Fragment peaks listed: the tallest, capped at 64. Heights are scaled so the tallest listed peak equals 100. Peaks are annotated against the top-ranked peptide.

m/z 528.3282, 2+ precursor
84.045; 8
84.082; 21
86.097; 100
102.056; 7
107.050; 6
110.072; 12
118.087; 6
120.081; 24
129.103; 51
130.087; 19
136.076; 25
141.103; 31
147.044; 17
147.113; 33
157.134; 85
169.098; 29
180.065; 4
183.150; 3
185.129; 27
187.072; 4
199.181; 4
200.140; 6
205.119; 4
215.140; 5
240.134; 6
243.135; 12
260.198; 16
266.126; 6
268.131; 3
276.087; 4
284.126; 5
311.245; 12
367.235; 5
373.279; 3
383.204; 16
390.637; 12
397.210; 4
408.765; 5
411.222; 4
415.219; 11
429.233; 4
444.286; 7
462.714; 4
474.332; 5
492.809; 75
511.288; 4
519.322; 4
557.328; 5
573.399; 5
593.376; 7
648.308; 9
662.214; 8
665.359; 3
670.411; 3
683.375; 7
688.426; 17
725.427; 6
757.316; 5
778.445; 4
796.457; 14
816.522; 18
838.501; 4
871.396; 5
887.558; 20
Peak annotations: 86.097 (imm. L/I), 492.809 (y9^2), 129.103 (y1-H2O), 147.113 (y1), 141.103 (a2), 169.098 (b2), 84.082 (imm. K-NH3), 887.558 (y8), 130.087 (y1-NH3), 816.522 (y7), 688.426 (y6), 260.198 (y2), 796.457 (b8), 683.375 (b7), 444.286 (y8^2), 200.140 (internal AK), 240.134 (b3), 408.765 (y7^2), 474.332 (y4), 573.399 (y5), 215.140 (internal TL), 778.445 (b8-H2O), 429.233 (internal DVTL), 519.322 (precursor-H2O^2), 511.288 (internal PAKDV), 373.279 (y3), 665.359 (b7-H2O), 670.411 (y6-H2O)
Leading candidate: APAKDVTLLK (0.99)
Modifications: none
Formula: C48H86N12O14
Calculated mass: 1054.6386 Da
Mass error: +3.0 ppm
Intensity explained: 57%
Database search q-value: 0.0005
Species: Homo sapiens
Order not shown by the fragments: none

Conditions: Sample organism: Homo sapiens. Recorded for this sample: extract: MHC class I immunoprecipitated peptides. Protease: none. Analysis was carried out on orbitrap.